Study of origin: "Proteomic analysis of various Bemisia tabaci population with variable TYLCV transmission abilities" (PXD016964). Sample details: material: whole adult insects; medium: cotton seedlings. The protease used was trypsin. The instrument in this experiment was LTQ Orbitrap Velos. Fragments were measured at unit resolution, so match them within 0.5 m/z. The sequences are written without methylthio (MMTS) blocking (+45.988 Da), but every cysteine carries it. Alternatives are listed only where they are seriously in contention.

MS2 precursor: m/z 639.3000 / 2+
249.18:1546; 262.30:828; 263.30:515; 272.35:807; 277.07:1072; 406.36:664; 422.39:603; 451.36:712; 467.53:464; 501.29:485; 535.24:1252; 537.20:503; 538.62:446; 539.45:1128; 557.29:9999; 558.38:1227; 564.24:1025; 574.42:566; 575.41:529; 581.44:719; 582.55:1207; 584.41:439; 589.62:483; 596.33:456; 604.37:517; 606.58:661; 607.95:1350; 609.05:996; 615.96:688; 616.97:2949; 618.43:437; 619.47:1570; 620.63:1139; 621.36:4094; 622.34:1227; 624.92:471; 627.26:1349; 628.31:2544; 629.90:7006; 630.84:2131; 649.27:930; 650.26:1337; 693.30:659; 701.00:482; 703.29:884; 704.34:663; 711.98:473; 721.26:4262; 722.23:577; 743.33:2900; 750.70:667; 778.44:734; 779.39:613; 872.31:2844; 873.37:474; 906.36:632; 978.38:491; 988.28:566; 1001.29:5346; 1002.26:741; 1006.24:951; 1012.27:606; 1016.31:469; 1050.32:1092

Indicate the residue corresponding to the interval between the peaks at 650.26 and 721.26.
Between the peaks lies a gap of 71.00, matching alanine (A), for which the residue mass is 71.04.

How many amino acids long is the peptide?
11 amino acid residues.

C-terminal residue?
Arginine, R.

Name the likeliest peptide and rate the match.
IYEEDAPSTPR
ID confidence: 90%
Could also be: none

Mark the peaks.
{"249.18": "a2", "277.07": "b2", "501.29": "y9^2", "535.24": "b4", "557.29": "y5", "558.38": "y5 isotope", "628.31": "y6", "629.90": "precursor-H2O^2", "650.26": "b5", "693.30": "a6", "703.29": "b6-H2O", "721.26": "b6", "722.23": "b6 isotope", "743.33": "y7", "872.31": "y8", "873.37": "y8 isotope", "978.38": "a9", "1001.29": "y9", "1002.26": "y9 isotope"}

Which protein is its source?
leucine--tRNA ligase (BEMITA_LOCUS6131, A0A9P0F390), residues 32 to 42.

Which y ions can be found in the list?
y5, y6, y7, y8 and y9.

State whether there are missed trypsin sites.
No.

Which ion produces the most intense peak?
The ion observed at m/z 557.29 is y5. It represents the last 5 residues (PSTPR), charge 1+.